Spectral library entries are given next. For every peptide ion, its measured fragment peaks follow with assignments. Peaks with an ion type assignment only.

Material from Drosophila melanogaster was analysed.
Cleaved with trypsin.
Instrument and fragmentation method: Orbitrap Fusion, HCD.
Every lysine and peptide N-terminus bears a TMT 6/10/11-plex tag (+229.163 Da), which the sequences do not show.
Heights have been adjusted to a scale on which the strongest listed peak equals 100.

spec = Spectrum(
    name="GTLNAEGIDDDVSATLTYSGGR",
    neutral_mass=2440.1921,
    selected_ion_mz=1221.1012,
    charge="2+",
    msms={615.36: (100, "b(4)"), 1111.57: (88, "y(11)"), 388.24: (73, "b(2)"), 815.44: (64, "b(6)"), 1226.60: (55, "y(12)"), 230.17: (54, "whole tag"), 686.40: (49, "b(5)"), 501.32: (48, "b(3)"), 872.46: (44, "b(7)"), 1342.63: (41, "y(13) isotope"), 1330.63: (39, "b(11)"), 360.24: (38, "a(2)"), 1341.62: (36, "y(13)"), 473.33: (34, "a(3)"), 1627.76: (33, "y(16) isotope"), 287.19: (32, "b(1)"), 658.41: (29, "a(5)"), 985.55: (25, "b(8)"), 1212.59: (24, "precursor-NH3^2+"), 1100.57: (24, "b(9)"), 1626.76: (23, "y(16)"), 1012.50: (23, "y(10)"), 787.45: (23, "a(6)"), 376.19: (22, "y(4)"), 640.30: (21, "y(6)"), 1215.60: (20, "b(10)"), 175.12: (20, "y(1)"), 539.26: (20, "y(5)"), 925.47: (19, "y(9)"), 753.39: (18, "y(7)"), 1457.65: (18, "y(14) isotope"), 587.37: (17, "a(4)"), 854.43: (15, "y(8)"), 957.55: (15, "a(8)"), 289.16: (14, "y(3)"), 1456.65: (14, "y(14)"), 359.17: (12, "y(4)-NH3"), 158.09: (11, "y(1)-NH3"), 522.23: (11, "y(5)-NH3"), 1827.84: (10, "y(18) isotope"), 259.20: (10, "a(1)"), 346.09: (9, "internal-DDD"), 1756.80: (9, "y(17) isotope"), 1093.56: (9, "y(11)-H2O"), 1429.69: (8, "b(12)"), 1570.74: (7, "b(14)-NH3"), 272.13: (7, "y(3)-NH3"), 1755.80: (6, "y(17)"), 1313.61: (6, "b(11)-NH3"), 1826.83: (6, "y(18)"), 623.27: (5, "y(6)-NH3"), 370.23: (5, "b(2)-H2O")}
)
Certainty: near certain, 99%

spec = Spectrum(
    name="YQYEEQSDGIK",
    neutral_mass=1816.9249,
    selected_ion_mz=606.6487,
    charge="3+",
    msms={376.28: (100, "y(1)"), 521.29: (69, "b(2)"), 546.38: (54, "y(3)"), 813.40: (53, "b(4)"), 684.36: (46, "b(3)"), 230.17: (39, "whole tag"), 748.44: (25, "y(5)"), 942.44: (24, "b(5)"), 661.41: (22, "y(4)"), 393.23: (21, "b(1)"), 136.08: (20, "imm(Y)"), 656.36: (16, "a(3)"), 489.36: (15, "y(2)"), 785.40: (14, "a(4)"), 240.10: (11, "internal-EQ-H2O"), 241.08: (9, "internal-EE-H2O"), 914.45: (9, "a(5)"), 493.30: (8, "a(2)"), 365.24: (6, "a(1)"), 667.33: (6, "b(3)-NH3"), 730.43: (5, "y(5)-H2O"), 1070.50: (4, "b(6)"), 859.47: (4, "y(6)-NH3"), 259.09: (4, "internal-EE"), 293.11: (4, "internal-YE"), 260.09: (3, "internal-SDG"), 258.11: (3, "internal-EQ"), 203.07: (3, "internal-SD"), 429.75: (3, "y(6)-H2O^2+"), 643.40: (3, "y(4)-H2O"), 876.50: (2, "y(6)")}
)
Certainty: near certain, 99%

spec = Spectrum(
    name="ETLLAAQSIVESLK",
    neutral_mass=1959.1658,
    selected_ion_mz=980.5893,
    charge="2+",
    msms={230.17: (100, "whole tag"), 686.43: (74, "b(4)"), 573.34: (69, "b(3)"), 376.27: (66, "y(1)"), 757.46: (63, "b(5)"), 576.39: (44, "y(3)"), 460.26: (44, "b(2)"), 828.50: (31, "b(6)"), 705.43: (31, "y(4)"), 804.50: (31, "y(5)"), 359.21: (29, "b(1)"), 1274.75: (29, "y(10)"), 1203.71: (26, "y(9)"), 1004.62: (24, "y(7)"), 956.56: (19, "b(7)"), 545.35: (19, "a(3)"), 1043.59: (18, "b(8)"), 489.36: (17, "y(2)"), 1387.83: (13, "y(11)"), 1132.68: (13, "y(8)"), 1138.66: (12, "b(9)-H2O"), 658.43: (12, "a(4)"), 331.22: (11, "a(1)"), 917.59: (10, "y(6)"), 1025.58: (10, "b(8)-H2O"), 1255.74: (9, "b(10)"), 972.08: (8, "precursor-NH3^2+"), 432.27: (8, "a(2)"), 1384.79: (8, "b(11)"), 1156.68: (7, "b(9)"), 555.33: (6, "b(3)-H2O")}
)
Certainty: near certain, 99%

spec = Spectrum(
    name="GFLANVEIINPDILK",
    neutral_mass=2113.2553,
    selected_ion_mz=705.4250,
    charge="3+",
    msms={732.42: (100, "b(5)"), 960.53: (88, "b(7)"), 814.52: (64, "y(5)"), 376.28: (53, "y(1)"), 489.36: (47, "y(2)"), 602.44: (34, "y(3)"), 618.38: (32, "b(4)"), 547.34: (29, "b(3)"), 831.49: (29, "b(6)"), 230.17: (23, "whole tag"), 1074.62: (19, "b(8) isotope"), 1073.62: (18, "b(8)"), 928.57: (18, "y(6)"), 717.47: (18, "y(4)"), 213.09: (18, "internal-PD"), 416.25: (13, "b(2)-H2O"), 434.26: (12, "b(2)"), 326.17: (8, "internal-PDI"), 932.54: (8, "a(7)"), 803.50: (7, "a(6)"), 229.12: (6, "internal-VE"), 407.76: (6, "y(5)^2+"), 212.10: (5, "internal-NP"), 1041.65: (5, "y(7)"), 185.09: (4, "internal-PD-CO"), 519.35: (4, "a(3)"), 228.13: (4, "internal-IN"), 186.09: (4, "internal-AN"), 911.54: (4, "y(6)-NH3"), 199.18: (3, "internal-II-CO"), 943.51: (3, "b(7)-NH3"), 1187.70: (3, "b(9) isotope"), 1186.70: (3, "b(9)"), 796.51: (3, "y(5)-H2O"), 1045.62: (3, "a(8)"), 287.19: (3, "b(1)"), 406.26: (3, "a(2)"), 215.14: (3, "internal-EI-CO"), 440.21: (3, "internal-INPD"), 700.45: (2, "y(4)-NH3"), 1301.75: (2, "b(10) isotope"), 327.13: (2, "internal-NPD"), 227.18: (2, "internal-II"), 590.39: (2, "a(4)"), 201.12: (2, "internal-VE-CO"), 243.13: (2, "internal-EI"), 343.16: (2, "internal-NVE"), 1300.74: (2, "b(10)"), 214.12: (2, "internal-NV")}
)
Certainty: near certain, 99%

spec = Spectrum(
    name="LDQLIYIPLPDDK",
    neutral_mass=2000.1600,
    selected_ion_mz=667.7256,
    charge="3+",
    msms={703.38: (100, "y(4)"), 699.42: (92, "b(4)"), 812.51: (91, "b(5)"), 606.33: (60, "y(3)"), 975.57: (56, "b(6)"), 352.19: (56, "y(4)^2+"), 376.27: (54, "y(1)"), 491.30: (51, "y(2)"), 586.34: (47, "b(3)"), 136.08: (41, "imm(Y)"), 230.17: (36, "whole tag"), 183.15: (29, "internal-IP-CO"), 913.52: (28, "y(6)"), 458.28: (28, "b(2)"), 671.43: (14, "a(4)"), 211.14: (12, "internal-IP"), 784.51: (12, "a(5)"), 1088.65: (10, "b(7)"), 343.25: (8, "b(1)"), 948.58: (8, "a(6) isotope"), 947.58: (7, "a(6)"), 685.37: (6, "y(4)-H2O"), 213.09: (5, "internal-PD"), 473.29: (4, "y(2)-H2O"), 558.34: (4, "a(3)"), 315.26: (4, "a(1)"), 328.11: (3, "internal-PDD")}
)
Certainty: near certain, 99%